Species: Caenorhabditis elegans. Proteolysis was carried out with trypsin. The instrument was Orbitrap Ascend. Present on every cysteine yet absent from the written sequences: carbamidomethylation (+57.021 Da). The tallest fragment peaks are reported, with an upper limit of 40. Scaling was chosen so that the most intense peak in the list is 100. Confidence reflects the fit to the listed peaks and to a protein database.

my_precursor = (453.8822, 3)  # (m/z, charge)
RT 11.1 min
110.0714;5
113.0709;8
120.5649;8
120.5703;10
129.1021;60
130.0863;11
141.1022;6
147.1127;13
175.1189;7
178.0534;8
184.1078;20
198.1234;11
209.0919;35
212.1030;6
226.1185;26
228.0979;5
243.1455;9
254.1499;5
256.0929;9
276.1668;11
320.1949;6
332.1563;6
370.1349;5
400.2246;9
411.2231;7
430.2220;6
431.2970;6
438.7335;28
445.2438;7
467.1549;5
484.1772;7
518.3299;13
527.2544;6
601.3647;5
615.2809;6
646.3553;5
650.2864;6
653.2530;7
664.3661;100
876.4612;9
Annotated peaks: {"113.07": "a1", "129.10": "y1-H2O", "130.09": "y1-NH3", "147.11": "y1", "228.10": "a2", "256.09": "b2", "370.13": "b3", "430.22": "y8-NH3++", "431.30": "y4", "438.73": "y8++", "467.15": "b4-NH3", "484.18": "b4", "518.33": "y5", "601.36": "y6-CH4SO", "876.46": "y8"}
Peptide call: [Delta:H(2)C(2)]-NDNNPNM[Oxidation]SGVKK
Assignment confidence: likely, 80%
Alternative assignments: something else (long shot, 20%)
Neutral mass: 1358.625 Da